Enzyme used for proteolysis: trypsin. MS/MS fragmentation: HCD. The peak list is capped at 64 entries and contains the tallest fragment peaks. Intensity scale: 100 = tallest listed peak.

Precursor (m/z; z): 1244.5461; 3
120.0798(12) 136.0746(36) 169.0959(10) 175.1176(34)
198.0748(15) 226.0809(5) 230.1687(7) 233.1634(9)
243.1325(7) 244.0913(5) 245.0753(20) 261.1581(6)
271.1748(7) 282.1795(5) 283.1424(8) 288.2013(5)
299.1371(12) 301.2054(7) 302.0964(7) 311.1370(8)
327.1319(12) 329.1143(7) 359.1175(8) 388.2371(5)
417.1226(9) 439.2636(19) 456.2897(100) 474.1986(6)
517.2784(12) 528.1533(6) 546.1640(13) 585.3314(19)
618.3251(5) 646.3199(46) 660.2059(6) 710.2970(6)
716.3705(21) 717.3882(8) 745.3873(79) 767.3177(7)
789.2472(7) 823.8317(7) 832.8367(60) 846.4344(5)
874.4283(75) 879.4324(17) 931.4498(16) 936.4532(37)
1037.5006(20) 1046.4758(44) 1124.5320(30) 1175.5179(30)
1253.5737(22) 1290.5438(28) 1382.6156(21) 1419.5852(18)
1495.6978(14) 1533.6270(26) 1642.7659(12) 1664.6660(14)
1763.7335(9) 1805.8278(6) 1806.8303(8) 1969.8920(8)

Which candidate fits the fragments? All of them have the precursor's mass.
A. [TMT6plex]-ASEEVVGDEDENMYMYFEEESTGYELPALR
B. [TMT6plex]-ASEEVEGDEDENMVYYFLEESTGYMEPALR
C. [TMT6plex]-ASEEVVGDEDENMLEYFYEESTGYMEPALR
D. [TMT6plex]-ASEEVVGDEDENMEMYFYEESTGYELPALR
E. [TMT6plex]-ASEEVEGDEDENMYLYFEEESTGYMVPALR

The answer is B. Counting the matched b and y ions gives 9 for A, 28 for B, 16 for C, 10 for D and 16 for E.

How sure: secure, 99%
Peak annotations: y4 = 456.2897 | b5 = 745.3873 | b6 = 874.4283 | b4 = 646.3199 | b8 = 1046.4758 | y8 = 936.4532 | imm(Y) = 136.0746 | y1 = 175.1176 | y10 = 1124.5320 | b9 = 1175.5179 | b10 = 1290.5438 | b12 = 1533.6270 | y11 = 1253.5737 | y6 = 716.3705 | y12 = 1382.6156 | y9 = 1037.5006 | internal DE = 245.0753 | y4-NH3 = 439.2636 | y5 = 585.3314 | b11 = 1419.5852 | y7 = 879.4324 | b7 = 931.4498 | b13 = 1664.6660 | y13 = 1495.6978 | internal YY = 327.1319 | internal YY-CO = 299.1371 | y14 = 1642.7659 | b3 = 517.2784 | imm(F) = 120.0798 | internal PA = 169.0959 | internal GDED = 417.1226 | internal FL-CO = 233.1634 | b14 = 1763.7335 | a5 = 717.3882 | internal YF = 311.1370 | internal DEN = 359.1175 | internal YF-CO = 283.1424 | y15 M+1 = 1806.8303 | internal EGD = 302.0964 | intact tag = 230.1687 | y2-NH3 = 271.1748 | internal LE = 243.1325 | b1 = 301.2054 | y15 = 1805.8278 | internal FL = 261.1581 | internal YYF = 474.1986 | a4 = 618.3251 | internal EN-H2O = 226.0809 | y2 = 288.2013 | internal EN = 244.0913 | a6 = 846.4344 | internal PAL = 282.1795 | b2 = 388.2371